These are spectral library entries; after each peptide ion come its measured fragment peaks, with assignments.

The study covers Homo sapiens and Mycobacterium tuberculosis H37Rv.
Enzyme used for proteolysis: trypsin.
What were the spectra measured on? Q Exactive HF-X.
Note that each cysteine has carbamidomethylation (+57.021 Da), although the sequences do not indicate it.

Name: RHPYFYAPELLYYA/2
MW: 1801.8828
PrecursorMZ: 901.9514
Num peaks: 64
101.071 5
102.055 5 E immonium
104.053 6
110.071 11 H immonium
119.049 6
120.081 19 F immonium
129.102 50
130.086 10
136.076 100 Y immonium
147.112 17
169.133 4
171.113 6
173.128 12
175.119 16
183.149 12
185.092 6
199.107 7 PE-CO internal
201.123 6
211.143 8
213.087 9
226.118 4
226.155 10
227.102 20 PE internal
244.165 44
249.159 6
253.118 14 y2
258.144 4
261.156 4
272.135 5
294.166 5 b2
299.138 16 YY-CO internal
312.191 6
326.171 9
327.133 7 YY internal
340.186 22 PEL internal
342.128 7
402.245 9
443.176 5
453.270 4 PELL internal
468.228 9 b7++
515.330 13
581.276 34 b9++
588.343 6
623.821 5
628.412 9
637.819 16 b10++
694.363 5 b11++
694.862 5 b11++ isotope
701.352 5 b5
715.446 31
828.527 10
864.412 9 b6
907.455 8 a7
935.451 40 b7
948.463 5
991.592 7
1106.622 8
1133.545 4 a9
1161.546 30 b9
1274.629 16 b10
1359.719 11 a11
1387.720 13 b11
1522.781 6 a12
1550.783 5 b12
Estimated confidence: secure